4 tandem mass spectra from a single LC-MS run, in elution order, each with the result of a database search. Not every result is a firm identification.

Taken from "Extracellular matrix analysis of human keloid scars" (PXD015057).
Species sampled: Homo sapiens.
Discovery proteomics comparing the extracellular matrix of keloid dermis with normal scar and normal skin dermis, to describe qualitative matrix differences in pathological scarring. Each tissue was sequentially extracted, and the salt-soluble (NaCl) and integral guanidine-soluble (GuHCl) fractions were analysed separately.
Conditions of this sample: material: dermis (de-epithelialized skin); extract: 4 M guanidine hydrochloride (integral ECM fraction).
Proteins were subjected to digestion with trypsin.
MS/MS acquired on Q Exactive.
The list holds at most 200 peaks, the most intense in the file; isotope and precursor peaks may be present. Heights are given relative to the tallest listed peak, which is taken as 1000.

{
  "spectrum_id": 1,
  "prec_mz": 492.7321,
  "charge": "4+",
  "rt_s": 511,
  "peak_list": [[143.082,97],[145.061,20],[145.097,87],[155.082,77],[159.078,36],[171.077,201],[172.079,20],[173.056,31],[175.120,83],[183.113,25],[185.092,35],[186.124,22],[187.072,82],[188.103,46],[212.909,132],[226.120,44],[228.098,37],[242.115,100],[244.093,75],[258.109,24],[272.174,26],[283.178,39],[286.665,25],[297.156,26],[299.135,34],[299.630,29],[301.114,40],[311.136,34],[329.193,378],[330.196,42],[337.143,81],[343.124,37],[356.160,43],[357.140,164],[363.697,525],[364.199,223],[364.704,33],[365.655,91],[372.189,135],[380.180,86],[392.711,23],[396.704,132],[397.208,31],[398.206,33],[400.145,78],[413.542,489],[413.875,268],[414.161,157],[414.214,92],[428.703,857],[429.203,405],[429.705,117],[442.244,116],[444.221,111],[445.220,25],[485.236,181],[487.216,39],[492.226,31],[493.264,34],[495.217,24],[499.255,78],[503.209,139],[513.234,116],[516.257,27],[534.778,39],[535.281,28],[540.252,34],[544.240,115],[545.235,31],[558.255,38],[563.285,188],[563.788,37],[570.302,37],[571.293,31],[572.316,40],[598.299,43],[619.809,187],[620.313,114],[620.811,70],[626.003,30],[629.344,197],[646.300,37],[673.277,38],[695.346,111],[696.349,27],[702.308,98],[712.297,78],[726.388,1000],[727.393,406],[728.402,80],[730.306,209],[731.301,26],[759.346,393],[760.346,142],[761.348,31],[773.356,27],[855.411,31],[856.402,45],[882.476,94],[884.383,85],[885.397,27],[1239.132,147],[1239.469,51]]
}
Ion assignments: -
Candidate: no reliable match

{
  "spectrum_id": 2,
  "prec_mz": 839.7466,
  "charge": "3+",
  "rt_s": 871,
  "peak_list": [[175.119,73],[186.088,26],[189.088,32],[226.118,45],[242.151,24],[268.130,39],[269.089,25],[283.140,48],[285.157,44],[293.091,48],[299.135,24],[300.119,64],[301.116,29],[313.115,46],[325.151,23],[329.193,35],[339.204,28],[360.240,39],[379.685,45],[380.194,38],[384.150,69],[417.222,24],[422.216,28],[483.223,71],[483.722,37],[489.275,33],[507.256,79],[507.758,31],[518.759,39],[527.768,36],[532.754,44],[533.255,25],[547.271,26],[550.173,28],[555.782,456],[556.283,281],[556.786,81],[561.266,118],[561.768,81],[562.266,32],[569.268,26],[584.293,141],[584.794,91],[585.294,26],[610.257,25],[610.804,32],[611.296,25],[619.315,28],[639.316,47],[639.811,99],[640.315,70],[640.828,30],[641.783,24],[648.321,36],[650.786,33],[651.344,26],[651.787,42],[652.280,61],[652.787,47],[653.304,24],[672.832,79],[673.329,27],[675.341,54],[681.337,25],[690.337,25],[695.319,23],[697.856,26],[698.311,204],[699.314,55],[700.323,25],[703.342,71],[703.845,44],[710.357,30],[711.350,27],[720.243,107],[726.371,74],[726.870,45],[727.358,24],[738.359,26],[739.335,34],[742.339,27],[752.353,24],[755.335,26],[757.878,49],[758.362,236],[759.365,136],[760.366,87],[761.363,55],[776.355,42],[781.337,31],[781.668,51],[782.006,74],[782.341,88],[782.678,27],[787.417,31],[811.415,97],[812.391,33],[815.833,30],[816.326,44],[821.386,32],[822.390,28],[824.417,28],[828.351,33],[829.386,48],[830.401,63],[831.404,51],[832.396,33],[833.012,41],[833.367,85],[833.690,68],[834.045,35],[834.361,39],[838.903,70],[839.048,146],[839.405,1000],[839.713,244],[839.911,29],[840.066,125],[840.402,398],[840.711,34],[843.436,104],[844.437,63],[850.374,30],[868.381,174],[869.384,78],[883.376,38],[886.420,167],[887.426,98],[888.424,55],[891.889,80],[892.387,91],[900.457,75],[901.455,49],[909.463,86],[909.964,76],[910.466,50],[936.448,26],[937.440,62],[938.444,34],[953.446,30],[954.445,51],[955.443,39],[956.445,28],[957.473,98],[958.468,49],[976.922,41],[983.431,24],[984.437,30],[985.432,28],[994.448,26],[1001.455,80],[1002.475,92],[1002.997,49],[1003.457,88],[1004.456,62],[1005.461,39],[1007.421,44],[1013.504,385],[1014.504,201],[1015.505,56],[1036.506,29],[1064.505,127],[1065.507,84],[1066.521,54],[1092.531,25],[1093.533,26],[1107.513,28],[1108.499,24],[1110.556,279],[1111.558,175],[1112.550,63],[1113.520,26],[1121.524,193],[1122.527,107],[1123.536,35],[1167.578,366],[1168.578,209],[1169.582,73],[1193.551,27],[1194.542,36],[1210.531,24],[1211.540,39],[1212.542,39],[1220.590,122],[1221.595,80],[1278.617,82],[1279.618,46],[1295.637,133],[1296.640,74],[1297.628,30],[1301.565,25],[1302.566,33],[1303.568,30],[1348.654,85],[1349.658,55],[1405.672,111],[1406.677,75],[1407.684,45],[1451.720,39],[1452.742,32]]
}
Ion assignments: [(175.119, "y(1) +R"), (360.240, "y(3) +GK"), (489.275, "y(4) +E"), (675.341, "y(6) +GE"), (843.436, "y(8) +PA"), (422.216, "y(8)++"), (900.457, "y(9) +G"), (1013.504, "y(10) +P[Oxidation]"), (507.256, "y(10)++"), (1110.556, "y(11) +P"), (555.782, "y(11)++"), (1167.578, "y(12) +G"), (584.293, "y(12)++"), (1295.637, "y(13) +Q"), (648.321, "y(13)++"), (697.856, "y(14)++ +V"), (1451.720, "y(15) +G"), (726.371, "y(15)++"), (824.417, "y(17)++ +PV"), (1092.531, "y(11)-H2O"), (1093.533, "y(11)-NH3"), (547.271, "y(11)-NH3++"), (1278.617, "y(13)-NH3"), (639.316, "y(13)-H2O++"), (639.811, "y(13)-NH3++"), (957.473, "y(20)-NH3++"), (313.115, "b(4)-H2O"), (384.150, "b(5)-H2O"), (569.268, "b(7)-H2O"), (698.311, "b(8)-H2O"), (829.386, "b(19)-NH3++"), (186.088, "internal-QG"), (226.118, "internal-GPA"), (268.130, "internal-GPP[Oxidation]"), (283.140, "internal-QGP"), (285.157, "internal-GVQ"), (325.151, "internal-GPP[Oxidation]G"), (507.758, "y(10)++ M+1"), (556.283, "y(11)++ M+1"), (556.786, "y(11)++ M+2"), (584.794, "y(12)++ M+1"), (585.294, "y(12)++ M+2"), (640.315, "y(13)-NH3++ M+1"), (699.314, "b(8)-H2O M+1"), (700.323, "b(8)-H2O M+2"), (726.870, "y(15)++ M+1"), (844.437, "y(8) M+1"), (901.455, "y(9) M+1"), (1014.504, "y(10) M+1"), (1015.505, "y(10) M+2"), (1111.558, "y(11) M+1"), (1168.578, "y(12) M+1"), (1169.582, "y(12) M+2"), (1279.618, "y(13)-NH3 M+1"), (1296.640, "y(13) M+1")]
Candidate: GDTGAKGEPGPVGVQGPP[Oxidation]GPAGEEGKR
Confidence: 0.90
Other contenders: none close

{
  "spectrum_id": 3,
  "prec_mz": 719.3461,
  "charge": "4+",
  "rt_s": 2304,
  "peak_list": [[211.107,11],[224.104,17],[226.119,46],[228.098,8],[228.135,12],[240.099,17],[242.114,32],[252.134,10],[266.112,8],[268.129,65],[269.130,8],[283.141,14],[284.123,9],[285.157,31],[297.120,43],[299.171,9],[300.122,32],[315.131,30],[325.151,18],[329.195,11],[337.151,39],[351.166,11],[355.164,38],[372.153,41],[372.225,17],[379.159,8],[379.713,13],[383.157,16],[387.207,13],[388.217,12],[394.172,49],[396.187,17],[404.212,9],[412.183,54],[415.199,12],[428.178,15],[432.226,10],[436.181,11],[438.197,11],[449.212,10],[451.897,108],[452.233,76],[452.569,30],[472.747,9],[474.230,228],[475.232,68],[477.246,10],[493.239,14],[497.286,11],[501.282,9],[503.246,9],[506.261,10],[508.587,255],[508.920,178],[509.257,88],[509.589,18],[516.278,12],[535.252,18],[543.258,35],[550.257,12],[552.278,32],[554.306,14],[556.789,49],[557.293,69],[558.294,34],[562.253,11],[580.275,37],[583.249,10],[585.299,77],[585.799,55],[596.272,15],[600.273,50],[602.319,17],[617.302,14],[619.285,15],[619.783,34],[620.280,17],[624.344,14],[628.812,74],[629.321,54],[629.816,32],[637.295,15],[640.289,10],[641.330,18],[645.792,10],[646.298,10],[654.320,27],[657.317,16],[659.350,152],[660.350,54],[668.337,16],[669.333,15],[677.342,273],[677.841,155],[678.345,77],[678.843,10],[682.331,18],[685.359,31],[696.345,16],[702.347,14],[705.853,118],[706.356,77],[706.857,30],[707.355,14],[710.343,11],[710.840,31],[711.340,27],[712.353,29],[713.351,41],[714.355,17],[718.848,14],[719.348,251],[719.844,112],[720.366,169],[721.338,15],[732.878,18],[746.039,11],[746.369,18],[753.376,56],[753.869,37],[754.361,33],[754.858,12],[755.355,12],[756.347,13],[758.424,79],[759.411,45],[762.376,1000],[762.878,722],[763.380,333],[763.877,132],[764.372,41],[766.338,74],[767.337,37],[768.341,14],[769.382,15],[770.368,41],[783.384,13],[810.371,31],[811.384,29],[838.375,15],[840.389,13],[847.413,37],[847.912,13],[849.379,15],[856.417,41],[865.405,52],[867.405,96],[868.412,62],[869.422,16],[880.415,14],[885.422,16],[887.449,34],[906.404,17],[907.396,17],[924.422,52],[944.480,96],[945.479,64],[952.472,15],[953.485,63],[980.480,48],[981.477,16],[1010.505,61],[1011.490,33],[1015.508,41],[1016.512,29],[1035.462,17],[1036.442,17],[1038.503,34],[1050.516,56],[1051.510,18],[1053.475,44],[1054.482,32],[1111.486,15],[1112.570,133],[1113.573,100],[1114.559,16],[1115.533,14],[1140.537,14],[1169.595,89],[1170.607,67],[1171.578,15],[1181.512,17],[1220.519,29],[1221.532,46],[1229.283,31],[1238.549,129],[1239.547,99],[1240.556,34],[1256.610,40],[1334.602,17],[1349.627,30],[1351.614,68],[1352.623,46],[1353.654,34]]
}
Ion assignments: [(474.230, "y(4)"), (602.319, "y(5) +K"), (659.350, "y(6) +G"), (758.424, "y(7) +V"), (379.713, "y(7)++"), (887.449, "y(8) +E"), (944.480, "y(9) +G"), (472.747, "y(9)++"), (1015.508, "y(10) +A"), (1112.570, "y(11) +P"), (556.789, "y(11)++"), (1169.595, "y(12) +G"), (585.299, "y(12)++"), (1256.610, "y(13) +S"), (628.812, "y(13)++"), (1353.654, "y(14) +P"), (677.342, "y(14)++"), (451.897, "y(14)+++"), (705.853, "y(15)++ +G"), (762.376, "y(16)++ +P[Oxidation]"), (508.587, "y(16)+++"), (847.413, "y(18)++ +GL"), (746.039, "y(23)+++"), (315.131, "b(3) +GEQ"), (372.153, "b(4) +G"), (849.379, "b(9)"), (906.404, "b(10) +G"), (1053.475, "b(11) +F"), (1181.512, "b(12) +Q"), (1238.549, "b(13) +G"), (1351.614, "b(14) +L"), (641.330, "y(6)-H2O"), (668.337, "y(14)-H2O++"), (753.376, "y(16)-H2O++"), (297.120, "b(3)-H2O"), (1035.462, "b(11)-H2O"), (1036.442, "b(11)-NH3"), (1220.519, "b(13)-H2O"), (1221.532, "b(13)-NH3"), (1334.602, "b(14)-NH3"), (719.348, "p++++"), (211.107, "internal-PP[Oxidation]"), (224.104, "internal-GPS-H2O"), (226.119, "internal-GPA"), (242.114, "internal-GPS"), (268.129, "internal-GPP[Oxidation]"), (283.141, "internal-QGP"), (299.171, "internal-QGL"), (300.122, "internal-P[Oxidation]GE"), (325.151, "internal-GPP[Oxidation]G"), (355.164, "internal-P[Oxidation]GPS"), (396.187, "internal-QGPP[Oxidation]"), (412.183, "internal-EQGP"), (415.199, "internal-PP[Oxidation]GF"), (438.197, "internal-P[Oxidation]GPP[Oxidation]G"), (535.252, "internal-PP[Oxidation]GPP[Oxidation]G"), (543.258, "internal-PP[Oxidation]GFQ"), (269.130, "internal-GPP[Oxidation] M+1"), (452.233, "y(14)+++ M+1"), (452.569, "y(14)+++ M+2"), (475.232, "y(4) M+1"), (508.920, "y(16)+++ M+1"), (509.257, "y(16)+++ M+2"), (509.589, "y(16)+++ M+3"), (585.799, "y(12)++ M+1"), (660.350, "y(6) M+1"), (677.841, "y(14)++ M+1"), (678.345, "y(14)++ M+2"), (678.843, "y(14)++ M+3"), (706.356, "y(15)++ M+1"), (706.857, "y(15)++ M+2"), (707.355, "y(15)++ M+3"), (746.369, "y(23)+++ M+1"), (762.878, "y(16)++ M+1"), (763.380, "y(16)++ M+2"), (763.877, "y(16)++ M+3"), (847.912, "y(18)++ M+1"), (945.479, "y(9) M+1"), (1016.512, "y(10) M+1"), (1054.482, "b(11) M+1"), (1113.573, "y(11) M+1"), (1170.607, "y(12) M+1"), (1239.547, "b(13) M+1"), (1240.556, "b(13) M+2"), (1352.623, "b(14) M+1")]
Candidate: GEQGPP[Oxidation]GPP[Oxidation]GFQGLP[Oxidation]GPSGPAGEVGKP[Oxidation]GER
Confidence: 0.60
Other contenders: none close

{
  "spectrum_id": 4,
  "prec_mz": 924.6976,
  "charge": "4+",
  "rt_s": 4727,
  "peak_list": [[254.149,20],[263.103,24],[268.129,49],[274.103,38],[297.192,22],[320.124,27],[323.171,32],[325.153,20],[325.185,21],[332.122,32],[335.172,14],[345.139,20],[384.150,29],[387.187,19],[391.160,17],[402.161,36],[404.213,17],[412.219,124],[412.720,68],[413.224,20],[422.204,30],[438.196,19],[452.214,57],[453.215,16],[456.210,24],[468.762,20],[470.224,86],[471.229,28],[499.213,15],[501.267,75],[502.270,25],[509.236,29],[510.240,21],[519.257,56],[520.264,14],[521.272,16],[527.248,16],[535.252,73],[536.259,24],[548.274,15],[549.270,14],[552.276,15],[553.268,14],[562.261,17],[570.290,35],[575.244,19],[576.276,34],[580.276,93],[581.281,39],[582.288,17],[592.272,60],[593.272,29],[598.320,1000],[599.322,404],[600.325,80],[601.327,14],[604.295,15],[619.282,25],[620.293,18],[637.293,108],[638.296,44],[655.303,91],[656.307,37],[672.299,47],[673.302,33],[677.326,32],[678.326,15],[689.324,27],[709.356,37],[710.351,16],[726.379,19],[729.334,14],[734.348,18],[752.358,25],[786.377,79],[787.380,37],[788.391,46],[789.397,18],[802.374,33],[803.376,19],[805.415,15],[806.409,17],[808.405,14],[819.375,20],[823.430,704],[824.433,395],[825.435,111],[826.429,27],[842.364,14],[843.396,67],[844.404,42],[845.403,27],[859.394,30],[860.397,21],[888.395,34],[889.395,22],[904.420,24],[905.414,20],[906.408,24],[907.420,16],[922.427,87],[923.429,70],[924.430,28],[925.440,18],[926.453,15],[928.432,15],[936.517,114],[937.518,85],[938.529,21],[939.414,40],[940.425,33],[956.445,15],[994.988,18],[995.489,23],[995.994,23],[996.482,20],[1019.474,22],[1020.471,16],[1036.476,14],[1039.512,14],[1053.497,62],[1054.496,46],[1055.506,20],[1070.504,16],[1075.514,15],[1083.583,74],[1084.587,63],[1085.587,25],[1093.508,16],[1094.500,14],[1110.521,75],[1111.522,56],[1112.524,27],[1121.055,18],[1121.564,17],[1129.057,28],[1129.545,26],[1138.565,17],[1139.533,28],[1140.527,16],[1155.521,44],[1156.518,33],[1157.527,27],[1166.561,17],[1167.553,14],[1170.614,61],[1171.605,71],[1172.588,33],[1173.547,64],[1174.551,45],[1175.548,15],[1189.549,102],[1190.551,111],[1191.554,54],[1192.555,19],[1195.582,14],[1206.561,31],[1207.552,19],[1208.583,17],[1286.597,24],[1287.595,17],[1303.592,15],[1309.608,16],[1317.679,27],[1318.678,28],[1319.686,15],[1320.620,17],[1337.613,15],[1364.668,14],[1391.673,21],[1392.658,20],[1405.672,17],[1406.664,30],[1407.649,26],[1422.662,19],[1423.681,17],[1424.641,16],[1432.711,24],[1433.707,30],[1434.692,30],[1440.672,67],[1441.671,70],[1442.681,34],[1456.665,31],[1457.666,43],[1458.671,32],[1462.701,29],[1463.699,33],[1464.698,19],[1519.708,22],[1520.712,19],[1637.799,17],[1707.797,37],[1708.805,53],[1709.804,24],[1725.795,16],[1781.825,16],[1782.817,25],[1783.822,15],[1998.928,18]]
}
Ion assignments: [(404.213, "y(3) +QEK"), (501.267, "y(4) +P"), (598.320, "y(5) +P"), (726.379, "y(6) +Q"), (823.430, "y(7) +P"), (412.219, "y(7)++"), (936.517, "y(8) +L"), (468.762, "y(8)++"), (1083.583, "y(9) +F"), (1170.614, "y(10) +S"), (1317.679, "y(11) +F"), (1432.711, "y(12) +D"), (994.988, "y(18)++"), (274.103, "b(3) +TGD"), (345.139, "b(4) +A"), (402.161, "b(5) +G"), (499.213, "b(6) +P"), (655.303, "b(8) +VG"), (752.358, "b(9) +P"), (922.427, "b(11) +P[Oxidation]G"), (1019.474, "b(12) +P"), (1189.549, "b(14) +P[Oxidation]G"), (1286.597, "b(15) +P"), (1440.672, "b(17) +PG"), (1707.797, "b(20) +PP[Oxidation]G"), (387.187, "y(3)-NH3"), (709.356, "y(6)-NH3"), (805.415, "y(7)-H2O"), (806.409, "y(7)-NH3"), (1463.699, "y(29)-H2O++"), (384.150, "b(5)-H2O"), (580.276, "b(7)-H2O"), (637.293, "b(8)-H2O"), (734.348, "b(9)-H2O"), (904.420, "b(11)-H2O"), (1422.662, "b(17)-H2O"), (1519.708, "b(18)-H2O"), (254.149, "internal-GPV"), (263.103, "internal-FD"), (268.129, "internal-GPP[Oxidation]"), (320.124, "internal-GFD"), (323.171, "internal-PQP"), (325.153, "internal-GPP[Oxidation]G"), (325.185, "internal-AGPV"), (391.160, "internal-AGFD"), (422.204, "internal-P[Oxidation]GPPG"), (438.196, "internal-P[Oxidation]GPP[Oxidation]G"), (452.214, "internal-PPQE"), (519.257, "internal-PP[Oxidation]GPPG"), (521.272, "internal-PVGPP[Oxidation]G"), (535.252, "internal-PP[Oxidation]GPP[Oxidation]G"), (549.270, "internal-PP[Oxidation]GPPS"), (575.244, "internal-PSAGFD"), (677.326, "internal-PQPPQE"), (412.720, "y(7)++ M+1"), (413.224, "y(7)++ M+2"), (453.215, "internal-PPQE M+1"), (502.270, "y(4) M+1"), (520.264, "internal-PP[Oxidation]GPPG M+1"), (536.259, "internal-PP[Oxidation]GPP[Oxidation]G M+1"), (581.281, "b(7)-H2O M+1"), (582.288, "b(7)-H2O M+2"), (599.322, "y(5) M+1"), (600.325, "y(5) M+2"), (601.327, "y(5) M+3"), (638.296, "b(8)-H2O M+1"), (656.307, "b(8) M+1"), (678.326, "internal-PQPPQE M+1"), (824.433, "y(7) M+1"), (825.435, "y(7) M+2"), (923.429, "b(11) M+1"), (924.430, "b(11) M+2"), (925.440, "b(11) M+3"), (937.518, "y(8) M+1"), (938.529, "y(8) M+2"), (995.489, "y(18)++ M+1"), (995.994, "y(18)++ M+2"), (1020.471, "b(12) M+1"), (1084.587, "y(9) M+1"), (1085.587, "y(9) M+2"), (1190.551, "b(14) M+1"), (1191.554, "b(14) M+2"), (1192.555, "b(14) M+3"), (1287.595, "b(15) M+1"), (1318.678, "y(11) M+1"), (1319.686, "y(11) M+2"), (1433.707, "y(12) M+1"), (1441.671, "b(17) M+1"), (1442.681, "b(17) M+2"), (1520.712, "b(18)-H2O M+1"), (1708.805, "b(20) M+1"), (1709.804, "b(20) M+2")]
Candidate: TGDAGPVGPP[Oxidation]GPP[Oxidation]GPPGPP[Oxidation]GPPSAGFDFSFLPQPPQEK
Confidence: 0.65
Other contenders: TGDAGPVGPP[Oxidation]GPP[Oxidation]GPP[Oxidation]GPPGPPSAGFDFSFLPQPPQEK, probability 0.05
The site of the modification is ambiguous.